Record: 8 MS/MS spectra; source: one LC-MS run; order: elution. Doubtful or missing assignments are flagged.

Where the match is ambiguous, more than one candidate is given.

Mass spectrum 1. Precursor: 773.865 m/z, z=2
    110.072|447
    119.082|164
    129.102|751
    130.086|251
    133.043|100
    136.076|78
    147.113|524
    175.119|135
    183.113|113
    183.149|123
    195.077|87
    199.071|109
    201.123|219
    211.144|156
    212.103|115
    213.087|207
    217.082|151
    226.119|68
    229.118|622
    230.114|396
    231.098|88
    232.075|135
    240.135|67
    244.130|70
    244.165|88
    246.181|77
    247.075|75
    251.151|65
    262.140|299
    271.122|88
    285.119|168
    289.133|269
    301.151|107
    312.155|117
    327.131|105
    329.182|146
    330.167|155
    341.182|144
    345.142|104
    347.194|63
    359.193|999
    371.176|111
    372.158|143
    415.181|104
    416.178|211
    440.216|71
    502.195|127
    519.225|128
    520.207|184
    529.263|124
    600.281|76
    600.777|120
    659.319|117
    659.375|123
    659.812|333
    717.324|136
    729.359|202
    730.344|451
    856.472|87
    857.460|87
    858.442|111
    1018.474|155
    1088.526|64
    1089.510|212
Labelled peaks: none
Candidate peptides: no confident match

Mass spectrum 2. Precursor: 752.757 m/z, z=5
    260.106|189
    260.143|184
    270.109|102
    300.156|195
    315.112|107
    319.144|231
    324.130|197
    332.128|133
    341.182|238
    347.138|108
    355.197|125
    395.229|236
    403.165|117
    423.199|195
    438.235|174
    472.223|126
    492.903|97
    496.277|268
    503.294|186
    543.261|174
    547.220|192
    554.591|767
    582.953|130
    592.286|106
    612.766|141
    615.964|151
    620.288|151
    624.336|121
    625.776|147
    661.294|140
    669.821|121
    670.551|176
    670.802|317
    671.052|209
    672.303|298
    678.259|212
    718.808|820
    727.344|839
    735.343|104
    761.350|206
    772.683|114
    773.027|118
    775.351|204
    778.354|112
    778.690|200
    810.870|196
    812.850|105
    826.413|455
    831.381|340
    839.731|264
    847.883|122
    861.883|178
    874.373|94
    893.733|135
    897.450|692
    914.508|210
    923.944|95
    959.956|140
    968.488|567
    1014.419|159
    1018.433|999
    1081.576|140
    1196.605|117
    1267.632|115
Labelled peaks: 270.109 internal PDG, 300.156 internal VEA, 319.144 a4, 324.130 internal HAD, 332.128 internal CVE, 341.182 internal KPD, 347.138 b4, 395.229 y3, 403.165 internal CVEA, 423.199 internal DVHA, 438.235 internal KPDP, 472.223 internal MKPD, 496.277 y4, 547.220 b6, 624.336 y5, 678.259 b7, 727.344 y6, 826.413 y7, 839.731 y23³⁺, 893.733 b25³⁺, 897.450 y8, 959.956 y17²⁺, 968.488 y9, 1018.433 b10, 1081.576 y10, 1196.605 y11, 1267.632 y12
Candidate peptides: {"GSCVEAMKPDPKPDGLSEHYDVHADIAAVCQTFTK": 0.90}

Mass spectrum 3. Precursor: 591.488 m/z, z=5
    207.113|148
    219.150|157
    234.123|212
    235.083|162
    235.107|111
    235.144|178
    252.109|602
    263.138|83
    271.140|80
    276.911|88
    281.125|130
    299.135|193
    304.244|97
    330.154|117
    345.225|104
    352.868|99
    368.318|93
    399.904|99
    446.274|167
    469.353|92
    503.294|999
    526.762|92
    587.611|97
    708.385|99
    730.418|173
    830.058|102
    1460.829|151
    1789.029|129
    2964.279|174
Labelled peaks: 281.125 internal PSN-H2O, 299.135 internal PSN, 345.225 y3, 446.274 y4, 503.294 y5, 730.418 y7
Candidate peptides: {"GWEFMWNEHLGYILTC(+57.02)PSNLGTGLR via the M+2 peak": 0.60}

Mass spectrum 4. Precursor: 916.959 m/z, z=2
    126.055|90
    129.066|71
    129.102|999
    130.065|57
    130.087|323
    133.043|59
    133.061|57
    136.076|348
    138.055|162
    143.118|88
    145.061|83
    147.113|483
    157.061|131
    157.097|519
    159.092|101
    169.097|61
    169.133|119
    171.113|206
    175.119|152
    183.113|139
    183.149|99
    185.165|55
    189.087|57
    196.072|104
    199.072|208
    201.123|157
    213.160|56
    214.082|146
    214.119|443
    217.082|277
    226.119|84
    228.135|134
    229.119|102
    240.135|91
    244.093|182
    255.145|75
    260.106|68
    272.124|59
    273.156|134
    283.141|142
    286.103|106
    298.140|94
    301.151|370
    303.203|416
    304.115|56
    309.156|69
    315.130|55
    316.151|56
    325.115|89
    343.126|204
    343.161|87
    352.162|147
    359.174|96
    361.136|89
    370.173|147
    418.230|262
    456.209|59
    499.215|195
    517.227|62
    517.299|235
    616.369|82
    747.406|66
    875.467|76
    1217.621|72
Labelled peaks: 129.102 a1, 130.087 y1-NH3, 145.061 internal GS, 147.113 y1, 157.097 b1, 189.087 internal SE-CO, 199.072 internal SE-H2O, 201.123 internal EV-CO, 214.119 b2, 217.082 internal SE, 228.135 internal QV, 229.119 internal EV, 244.093 internal DQ, 260.106 internal QM, 272.124 internal VDG, 273.156 a3, 283.141 b3-H2O, 286.103 internal SSE-H2O, 298.140 internal SEV-H2O, 301.151 b3, 303.203 y3, 304.115 internal SSE, 316.151 internal SEV, 343.161 internal VDQ, 359.174 internal VQM, 361.136 internal GSSE, 370.173 b4-H2O, 418.230 y4, 499.215 b5-H2O, 517.227 b5, 517.299 y5, 616.369 y6, 747.406 y7, 875.467 y8, 1217.621 y11
Candidate peptides: {"(+43.01)-LGSSEVDQVQMVVDGVK": 0.90}

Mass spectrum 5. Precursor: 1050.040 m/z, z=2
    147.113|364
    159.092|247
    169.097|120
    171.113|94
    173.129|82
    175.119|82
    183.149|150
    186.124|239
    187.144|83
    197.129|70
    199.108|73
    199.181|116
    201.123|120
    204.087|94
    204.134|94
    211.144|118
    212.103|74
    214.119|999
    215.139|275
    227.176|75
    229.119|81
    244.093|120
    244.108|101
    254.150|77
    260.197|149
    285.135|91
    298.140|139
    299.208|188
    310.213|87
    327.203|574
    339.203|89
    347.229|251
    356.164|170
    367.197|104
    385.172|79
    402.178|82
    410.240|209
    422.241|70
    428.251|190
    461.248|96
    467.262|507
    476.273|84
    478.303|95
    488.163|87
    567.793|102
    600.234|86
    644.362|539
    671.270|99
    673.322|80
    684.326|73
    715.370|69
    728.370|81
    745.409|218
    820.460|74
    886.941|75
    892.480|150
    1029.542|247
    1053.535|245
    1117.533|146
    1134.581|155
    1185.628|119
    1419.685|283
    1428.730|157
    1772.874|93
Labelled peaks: 147.113 y1, 159.092 imm(W), 169.097 internal PA, 171.113 internal TP-CO, 173.129 internal SL-CO, 186.124 a2, 187.144 internal IT-CO, 197.129 internal IT-H2O, 199.108 internal TP, 199.181 internal II-CO, 201.123 internal SL, 214.119 b2, 215.139 internal IT, 227.176 internal II, 244.108 internal GW, 260.197 y2, 285.135 internal HF, 298.140 internal PAE, 299.208 a3, 327.203 b3, 347.229 y3, 385.172 internal PAES, 402.178 internal TGWG, 410.240 b4-H2O, 428.251 b4, 467.262 b5-H2O, 476.273 y4, 644.362 y6, 728.370 b7, 745.409 y7, 886.941 y16²⁺, 892.480 y8, 1029.542 y9, 1185.628 y11, 1428.730 y13, 1772.874 y16
Candidate peptides: {"(+43.01)-GIITGWGWGVHFTPAESLK": 0.90}

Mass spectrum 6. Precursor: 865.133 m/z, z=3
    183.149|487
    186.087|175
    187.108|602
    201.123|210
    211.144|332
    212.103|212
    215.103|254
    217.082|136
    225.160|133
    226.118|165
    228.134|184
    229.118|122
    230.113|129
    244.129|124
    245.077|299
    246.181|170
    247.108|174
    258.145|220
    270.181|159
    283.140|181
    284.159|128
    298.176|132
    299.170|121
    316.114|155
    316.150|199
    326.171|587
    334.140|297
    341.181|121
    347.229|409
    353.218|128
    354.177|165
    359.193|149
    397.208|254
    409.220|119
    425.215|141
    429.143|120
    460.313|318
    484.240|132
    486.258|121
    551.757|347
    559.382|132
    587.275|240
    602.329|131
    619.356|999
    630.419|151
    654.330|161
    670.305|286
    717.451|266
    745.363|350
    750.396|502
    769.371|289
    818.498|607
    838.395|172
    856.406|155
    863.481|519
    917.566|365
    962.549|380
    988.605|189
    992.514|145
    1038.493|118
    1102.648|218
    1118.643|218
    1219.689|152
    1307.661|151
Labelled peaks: 187.108 b2, 246.181 y2, 258.145 internal SAV, 284.159 b3, 299.170 internal ALN, 316.150 internal EVS, 326.171 internal PLD, 347.229 y3, 359.193 internal AVTS, 397.208 internal PLDA, 460.313 y4, 484.240 internal PLDAS, 559.382 y5, 630.419 y6, 717.451 y7, 818.498 y8, 838.395 b9-H2O, 856.406 b9, 917.566 y9, 988.605 y10, 1102.648 y11
Candidate peptides: {"SVPLDASGEVSYTALNAVTSAVLTVK via the M+1 peak": 0.99}

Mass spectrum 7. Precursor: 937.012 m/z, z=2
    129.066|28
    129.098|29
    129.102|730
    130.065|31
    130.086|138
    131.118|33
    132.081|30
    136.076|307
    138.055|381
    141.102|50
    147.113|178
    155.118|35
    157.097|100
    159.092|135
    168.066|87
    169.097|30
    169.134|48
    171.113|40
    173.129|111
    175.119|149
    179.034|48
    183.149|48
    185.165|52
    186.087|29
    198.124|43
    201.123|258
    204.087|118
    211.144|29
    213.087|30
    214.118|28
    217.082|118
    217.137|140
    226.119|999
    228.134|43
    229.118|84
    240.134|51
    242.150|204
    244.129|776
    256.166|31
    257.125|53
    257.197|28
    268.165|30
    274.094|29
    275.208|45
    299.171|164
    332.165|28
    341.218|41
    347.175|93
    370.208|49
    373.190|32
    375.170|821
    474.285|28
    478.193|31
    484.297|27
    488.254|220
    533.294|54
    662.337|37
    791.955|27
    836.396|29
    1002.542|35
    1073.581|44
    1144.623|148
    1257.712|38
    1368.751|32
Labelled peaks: 129.102 y1-H2O, 130.086 y1-NH3, 147.113 y1, 186.087 internal AN, 226.119 b2-H2O, 228.134 internal NL, 242.150 internal LQ, 244.129 b2, 256.166 internal IAA, 257.125 internal AAN, 257.197 y2-H2O, 275.208 y2, 299.171 internal ANL, 341.218 internal NLI, 347.175 a3, 370.208 internal IAAN, 373.190 internal MLQ, 375.170 b3, 488.254 b4, 533.294 y4, 662.337 y5, 1002.542 y8, 1073.581 y9, 1144.623 y10, 1257.712 y11
Candidate peptides: {"(+43.01)-SLMLQIAANLIEEEKK": 0.90}

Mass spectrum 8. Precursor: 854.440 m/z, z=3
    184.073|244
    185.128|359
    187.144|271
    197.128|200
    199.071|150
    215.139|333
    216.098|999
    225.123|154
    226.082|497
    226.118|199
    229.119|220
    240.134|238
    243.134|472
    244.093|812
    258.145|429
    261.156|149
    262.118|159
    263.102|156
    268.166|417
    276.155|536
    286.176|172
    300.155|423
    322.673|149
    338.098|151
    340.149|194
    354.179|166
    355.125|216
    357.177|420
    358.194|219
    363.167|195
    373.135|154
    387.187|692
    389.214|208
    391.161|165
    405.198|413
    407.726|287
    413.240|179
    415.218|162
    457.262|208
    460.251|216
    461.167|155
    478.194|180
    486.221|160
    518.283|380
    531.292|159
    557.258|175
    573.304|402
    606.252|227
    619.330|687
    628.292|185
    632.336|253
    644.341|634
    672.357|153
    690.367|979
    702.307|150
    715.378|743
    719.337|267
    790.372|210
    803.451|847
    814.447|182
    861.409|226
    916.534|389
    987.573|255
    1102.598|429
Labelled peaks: 185.128 internal IA, 187.144 internal TI-CO, 197.128 internal TI-H2O, 199.071 b2-NH3, 215.139 internal TI, 216.098 b2, 225.123 internal LE-H2O, 229.119 internal LD, 243.134 internal LE, 244.093 internal DQ, 258.145 y2-H2O, 262.118 internal NF, 263.102 internal FD, 268.166 internal IAT-H2O, 276.155 y2, 286.176 internal IAT, 300.155 internal LDA, 355.125 internal ENE-H2O, 357.177 internal DQI, 363.167 b3, 373.135 internal ENE, 387.187 y3-H2O, 391.161 internal FDQ, 405.198 y3, 413.240 internal LDAL, 415.218 internal ATIE, 461.167 b4-NH3, 478.194 b4, 486.221 internal LENE, 518.283 y4, 606.252 b5, 619.330 y5, 672.357 y6-H2O, 690.367 y6, 702.307 b6-NH3, 719.337 b6, 790.372 b7, 803.451 y7, 861.409 b8, 916.534 y8, 987.573 y9, 1102.598 y10
Candidate peptides: {"TNFDQIAALENELDALIATIEEK": 0.99}

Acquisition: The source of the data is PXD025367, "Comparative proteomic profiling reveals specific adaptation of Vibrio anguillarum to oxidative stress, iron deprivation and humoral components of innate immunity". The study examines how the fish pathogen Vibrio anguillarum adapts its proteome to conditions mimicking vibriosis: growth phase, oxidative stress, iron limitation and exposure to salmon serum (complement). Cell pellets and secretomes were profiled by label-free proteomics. Cultures in LB with 2% salt (LBs20) at 25°C harvested at several OD600 values or grown in M9va with salmon serum; pellet and secretome separated, bead homogenization, TCA precipitation, trypsin digestion, nanoLC-MS/MS on Ultimate 3000 with Q Exactive. The sample: organism: Vibrio anguillarum. Protease used: trypsin. Instrument and fragmentation method: Q Exactive, HCD.